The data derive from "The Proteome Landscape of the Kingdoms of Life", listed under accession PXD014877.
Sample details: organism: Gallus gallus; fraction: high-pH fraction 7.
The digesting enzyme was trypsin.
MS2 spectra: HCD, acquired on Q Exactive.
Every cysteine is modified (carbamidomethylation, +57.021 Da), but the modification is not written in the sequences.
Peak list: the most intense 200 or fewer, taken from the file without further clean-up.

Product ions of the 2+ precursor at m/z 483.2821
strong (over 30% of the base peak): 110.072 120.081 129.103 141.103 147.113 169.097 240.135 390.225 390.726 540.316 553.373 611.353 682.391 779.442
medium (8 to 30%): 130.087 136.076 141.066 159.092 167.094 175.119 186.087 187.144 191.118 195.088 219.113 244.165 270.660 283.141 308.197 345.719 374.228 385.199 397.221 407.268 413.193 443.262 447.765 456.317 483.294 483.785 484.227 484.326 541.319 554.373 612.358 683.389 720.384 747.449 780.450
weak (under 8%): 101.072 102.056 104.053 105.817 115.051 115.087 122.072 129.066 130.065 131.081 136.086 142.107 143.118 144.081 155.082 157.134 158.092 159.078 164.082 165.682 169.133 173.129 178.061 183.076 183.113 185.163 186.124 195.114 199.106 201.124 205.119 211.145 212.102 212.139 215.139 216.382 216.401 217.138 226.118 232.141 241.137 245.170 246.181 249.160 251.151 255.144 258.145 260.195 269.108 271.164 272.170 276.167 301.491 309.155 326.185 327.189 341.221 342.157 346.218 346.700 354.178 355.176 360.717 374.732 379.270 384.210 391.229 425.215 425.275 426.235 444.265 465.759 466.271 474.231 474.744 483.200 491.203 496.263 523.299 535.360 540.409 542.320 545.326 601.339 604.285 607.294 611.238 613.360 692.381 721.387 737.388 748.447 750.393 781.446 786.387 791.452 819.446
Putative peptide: AFGHPPLVK
Conf.: 0.99
Alternatives: nothing close
Molecular formula: C47H72N12O10; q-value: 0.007; From protein: Kynurenine--oxoglutarate transaminase 1 (KYAT1, A0A8V1AH66); Protein positions: 98-106; Observed mass: 964.550 Da; Order not shown by the fragments: none
Marked peaks: 110.072 (H immonium), 120.081 (F immonium), 129.103 (y1-H2O), 130.087 (y1-NH3), 147.113 (y1), 191.118 (a2), 219.113 (b2), 246.181 (y2), 308.197 (PPL internal), 342.157 (FGH internal), 345.719 (y6^2), 346.218 (y6^2+i), 374.228 (y7^2), 374.732 (y7^2+i), 385.199 (a4), 407.268 (PPLV internal), 413.193 (b4), 447.765 (y8^2), 456.317 (y4), 553.373 (y5), 554.373 (y5+i), 607.294 (b6), 720.384 (b7), 721.387 (b7+i), 747.449 (y7), 748.447 (y7+i), 791.452 (a8), 819.446 (b8)